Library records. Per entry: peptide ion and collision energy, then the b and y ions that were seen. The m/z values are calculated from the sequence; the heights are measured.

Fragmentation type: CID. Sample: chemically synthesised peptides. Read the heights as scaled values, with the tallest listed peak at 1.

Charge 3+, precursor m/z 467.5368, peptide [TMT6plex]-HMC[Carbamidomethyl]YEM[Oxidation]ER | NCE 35
175.119 0.353 y1
249.638 0.059 b2^2
304.162 0.118 y2
329.654 0.471 b3^2
367.229 0.882 b1
372.155 0.177 y5^2
411.185 0.177 b4^2
451.197 1.000 y3
452.170 0.765 y6^2
475.707 0.118 b5^2
498.270 0.353 b2
517.691 0.529 y7^2
549.224 0.177 b6^2
580.240 0.353 y4
613.746 0.529 b7^2
658.300 0.235 b3
743.303 0.529 y5
903.333 0.118 y6

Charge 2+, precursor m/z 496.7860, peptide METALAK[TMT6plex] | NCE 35
261.090 0.110 b2
316.221 0.010 y4^2
362.138 0.100 b3
366.744 0.090 y5^2
376.276 0.740 y1
431.266 0.060 y6^2
433.175 0.200 b4
447.313 1.000 y2
546.259 0.500 b5
560.397 0.420 y3
617.296 0.390 b6
631.434 0.120 y4
732.482 0.230 y5

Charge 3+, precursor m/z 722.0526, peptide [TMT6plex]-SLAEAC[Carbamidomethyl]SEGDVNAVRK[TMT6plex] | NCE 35
317.202 0.040 b1
351.745 0.040 y4^2
376.276 0.120 y1
408.766 0.020 y5^2
430.286 0.060 b2
458.301 1.000 y6^2
501.323 0.070 b3
515.814 0.100 y7^2
532.377 0.010 y2
544.325 0.230 y8^2
608.846 0.040 y9^2
630.366 0.310 b4
631.445 0.450 y3
652.362 0.070 y10^2
701.403 0.210 b5
702.482 0.060 y4
732.377 0.030 y11^2
767.896 0.280 y12^2
816.525 0.050 y5
832.417 0.130 y13^2
861.434 0.080 b6
867.936 0.140 y14^2
894.941 0.070 b15^2
915.594 0.070 y6
924.478 0.100 y15^2
948.466 0.050 b7
1030.621 0.020 y7
1077.508 0.070 b8
1087.642 0.020 y8
1134.530 0.010 b9
1249.557 0.330 b10
1348.625 0.010 b11
1463.747 0.010 y11
1534.785 0.020 y12

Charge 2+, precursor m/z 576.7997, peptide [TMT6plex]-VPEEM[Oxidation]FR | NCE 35
175.119 0.040 y1
322.187 0.030 y2
329.239 0.620 b1
412.684 0.010 y6^2
469.223 0.110 y3
555.334 0.320 b3
598.265 0.180 y4
684.377 0.280 b4
824.361 1.000 y6
831.412 0.100 b5
978.480 0.050 b6

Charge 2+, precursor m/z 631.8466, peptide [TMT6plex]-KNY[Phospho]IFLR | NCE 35
288.203 0.330 y2
358.265 0.120 b1
414.715 0.050 b4^2
435.271 0.230 y3
472.308 0.120 b2
488.249 0.170 b5^2
544.791 0.090 b6^2
548.355 0.070 y4
715.338 0.260 b3
791.385 0.050 y5
828.422 0.560 b4
905.428 0.100 y6
975.490 0.640 b5
1088.574 1.000 b6

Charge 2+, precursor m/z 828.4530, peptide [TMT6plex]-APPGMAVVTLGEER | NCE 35
301.207 0.120 b1
304.162 0.040 y2
398.260 0.020 b2
433.204 0.010 y3
490.226 0.030 y4
552.790 0.030 y10^2
603.310 0.020 y5
629.827 0.040 y12^2
678.353 1.000 y13^2
683.375 0.020 b5
704.357 0.040 y6
754.412 0.050 b6
803.426 0.080 y7
853.480 0.030 b7
902.494 0.040 y8
952.549 0.030 b8
973.531 0.050 y9
1053.596 0.040 b9
1104.572 0.010 y10
1161.593 0.040 y11
1166.681 0.020 b10
1258.646 0.070 y12
1352.745 0.040 b12
1355.699 0.360 y13
1481.787 0.040 b13

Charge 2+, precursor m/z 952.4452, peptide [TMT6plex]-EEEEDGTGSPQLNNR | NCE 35
359.213 0.060 b1
403.205 0.020 y3
488.255 0.090 b2
516.289 0.030 y4
617.298 0.110 b3
741.400 0.160 y6
746.341 0.130 b4
828.432 0.050 y7
861.368 1.000 b5
885.454 0.090 y8
918.389 0.060 b6
986.501 0.030 y9
1019.437 0.050 b7
1043.523 0.920 y10
1076.458 0.040 b8
1158.550 0.090 y11
1163.490 0.140 b9
1287.592 0.070 y12
1388.601 0.040 b11
1416.635 0.050 y13
1501.686 0.020 b12
1545.678 0.040 y14
1615.729 0.020 b13
1729.771 0.030 b14

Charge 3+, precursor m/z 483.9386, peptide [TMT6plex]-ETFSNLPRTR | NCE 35
175.119 0.255 y1
216.638 0.018 y3^2
265.164 0.164 y4^2
276.167 0.091 y2
321.706 0.127 y5^2
359.213 0.182 b1
378.727 0.091 y6^2
422.243 0.073 y7^2
432.268 0.073 y3
460.260 0.491 b2
495.778 0.127 y8^2
529.320 0.563 y4
546.301 0.545 y9^2
587.825 0.218 b8^2
607.329 0.455 b3
638.348 0.527 b9^2
642.405 0.055 y5
694.361 0.273 b4
756.448 0.018 y6
808.404 1.000 b5
843.480 0.018 y7
921.488 0.109 b6

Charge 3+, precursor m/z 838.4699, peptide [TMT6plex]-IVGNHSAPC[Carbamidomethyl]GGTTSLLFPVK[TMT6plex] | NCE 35
343.254 0.020 b1
360.236 0.010 y4^2
376.276 0.080 y1
419.243 0.020 b6^2
454.761 0.030 b7^2
475.344 0.030 y2
572.397 0.880 y3
583.303 0.030 b9^2
611.814 0.020 b10^2
613.387 0.030 b4
640.324 0.040 b11^2
690.848 0.050 b12^2
719.465 0.540 y4
741.372 0.070 b13^2
750.446 0.070 b5
784.888 0.100 b14^2
803.447 0.270 y13^2
841.430 0.030 b15^2
897.972 1.000 b16^2
908.515 0.270 b7
945.633 0.050 y6
951.011 0.010 y16^2
971.506 0.860 b17^2
1020.033 0.010 b18^2
1032.666 0.040 y7
1069.567 0.040 b19^2
1133.713 0.030 y8
1348.804 0.010 y11
1605.887 0.010 y13

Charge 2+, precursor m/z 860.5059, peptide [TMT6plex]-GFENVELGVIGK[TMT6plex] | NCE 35
287.192 0.053 b1
376.276 0.368 y1
433.297 0.737 y2
434.260 0.158 b2
546.381 0.737 y3
563.303 0.368 b3
645.450 0.184 y4
677.346 0.579 b4
702.471 0.895 y5
776.414 0.553 b5
815.555 0.790 y6
905.457 1.000 b6
944.598 0.631 y7
1018.541 0.684 b7
1043.666 0.263 y8
1075.562 0.553 b8
1157.709 0.421 y9
1174.631 0.816 b9
1286.752 0.184 y10
1287.715 0.658 b10
1344.736 0.158 b11
1433.820 0.053 y11

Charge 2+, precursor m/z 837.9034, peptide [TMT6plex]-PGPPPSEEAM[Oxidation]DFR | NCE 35
322.187 1.000 y2
384.244 0.286 b2
891.477 0.286 b7
1020.520 0.286 b8
1291.562 0.286 y11
1353.619 0.714 b11

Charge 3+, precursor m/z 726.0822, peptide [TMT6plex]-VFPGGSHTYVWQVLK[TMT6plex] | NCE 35
329.239 0.060 b1
376.276 0.580 y1
451.787 0.010 y5^2
456.250 0.100 b7^2
476.307 0.130 b2
489.360 0.720 y2
501.321 0.040 y6^2
506.774 0.330 b8^2
573.360 0.110 b3
582.853 0.020 y7^2
588.428 1.000 y3
630.381 0.050 b4
633.376 0.020 y8^2
637.840 0.830 b10^2
687.403 0.140 b5
701.906 0.150 y9^2
716.487 0.470 y4
730.880 0.090 b11^2
745.422 0.010 y10^2
773.933 0.050 y11^2
774.435 0.100 b6
794.909 0.900 b12^2
802.443 0.050 y12^2
844.443 0.970 b13^2
850.970 0.200 y13^2
900.985 0.460 b14^2
902.566 0.550 y5
911.494 0.050 b7
924.504 0.050 y14^2
1001.635 0.260 y6
1012.541 0.030 b8
1164.698 0.070 y7
1175.605 0.010 b9
1265.745 0.030 y8
1274.673 0.060 b10

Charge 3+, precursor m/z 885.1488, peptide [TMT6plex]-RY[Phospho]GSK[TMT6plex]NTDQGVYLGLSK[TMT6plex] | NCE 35
343.665 0.020 b3^2
376.276 0.120 y1
386.271 0.030 b1
463.308 0.130 y2
565.810 0.030 b5^2
576.392 0.070 y3
597.358 0.010 y9^2
622.831 0.060 b6^2
629.301 0.020 b2
633.413 0.450 y4
654.872 0.030 y10^2
673.355 0.050 b7^2
686.322 0.030 b3
705.396 0.020 y11^2
730.869 1.000 b8^2
746.497 0.300 y5
762.417 0.010 y12^2
773.354 0.100 b4
794.898 0.120 b9^2
823.409 0.180 b10^2
872.943 0.240 b11^2
909.561 0.290 y6
941.046 0.140 y13^2
954.474 0.300 b12^2
984.562 0.030 y14^2
1008.629 0.060 y7
1011.017 0.330 b13^2
1013.073 0.040 y15^2
1039.527 0.110 b14^2
1065.651 0.140 y8
1096.069 0.140 b15^2
1130.612 0.080 b5
1134.588 0.040 y16^2
1139.585 0.030 b16^2
1193.709 0.550 y9
1308.736 0.030 y10
1409.784 0.020 y11
1460.730 0.030 b8
1523.827 0.010 y12

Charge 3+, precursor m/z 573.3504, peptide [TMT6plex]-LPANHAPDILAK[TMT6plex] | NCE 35
343.254 0.030 b1
376.276 0.130 y1
381.727 0.520 b5^2
394.758 0.010 y5^2
417.245 1.000 b6^2
443.284 0.260 y6^2
447.313 0.190 y2
465.772 0.010 b7^2
478.803 0.070 y7^2
511.344 0.020 b3
523.285 0.170 b8^2
547.332 0.040 y8^2
560.397 0.160 y3
579.827 0.020 b9^2
625.387 0.180 b4
636.369 0.180 b10^2
671.888 0.120 b11^2
673.481 0.100 y4
688.398 0.040 y11^2
762.446 0.050 b5
788.508 0.020 y5
833.483 0.180 b6
885.561 0.620 y6
956.598 0.020 y7